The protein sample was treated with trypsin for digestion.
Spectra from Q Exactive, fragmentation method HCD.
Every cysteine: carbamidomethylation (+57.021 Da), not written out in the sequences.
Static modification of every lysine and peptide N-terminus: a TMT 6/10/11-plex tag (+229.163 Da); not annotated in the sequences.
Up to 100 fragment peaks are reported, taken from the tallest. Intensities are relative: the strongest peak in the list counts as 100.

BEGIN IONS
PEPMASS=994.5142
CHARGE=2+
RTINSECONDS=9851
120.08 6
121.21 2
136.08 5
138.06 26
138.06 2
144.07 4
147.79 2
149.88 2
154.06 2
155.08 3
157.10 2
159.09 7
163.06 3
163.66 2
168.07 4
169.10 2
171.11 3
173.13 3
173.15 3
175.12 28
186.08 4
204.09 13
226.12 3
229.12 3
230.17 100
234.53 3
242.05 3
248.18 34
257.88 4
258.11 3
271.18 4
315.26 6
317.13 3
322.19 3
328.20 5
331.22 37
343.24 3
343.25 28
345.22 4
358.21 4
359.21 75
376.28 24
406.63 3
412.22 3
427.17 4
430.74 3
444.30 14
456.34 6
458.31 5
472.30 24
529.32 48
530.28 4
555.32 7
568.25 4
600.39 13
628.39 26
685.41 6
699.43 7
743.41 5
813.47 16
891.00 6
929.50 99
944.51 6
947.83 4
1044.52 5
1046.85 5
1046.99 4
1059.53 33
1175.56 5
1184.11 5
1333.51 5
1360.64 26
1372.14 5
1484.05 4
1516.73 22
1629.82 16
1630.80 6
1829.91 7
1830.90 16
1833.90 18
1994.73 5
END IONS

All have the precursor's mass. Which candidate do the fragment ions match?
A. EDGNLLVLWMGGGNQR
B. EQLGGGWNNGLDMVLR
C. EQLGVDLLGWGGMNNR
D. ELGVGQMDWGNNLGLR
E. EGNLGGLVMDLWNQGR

Pick D, ELGVGQMDWGNNLGLR. Matched b and y ions by option: 3 for A, 3 for B, 3 for C, 18 for D and 4 for E.

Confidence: confident, 99%
Matched peaks:
175.12,y1
345.22,y3
458.31,y4
743.41,y7
929.50,y8
1044.52,y9
1175.56,y10
1360.64,y12
1516.73,y14
1629.82,y15
359.21,b1
472.30,b2
529.32,b3
628.39,b4
685.41,b5
813.47,b6
944.51,b7
1059.53,b8
271.18,y2-NH3
328.20,y3-NH3
555.32,y5-NH3
331.22,a1
444.30,a2
600.39,a4
157.10,int GV
171.11,int LG
317.13,int GQM
159.09,immonium W
230.17,intact tag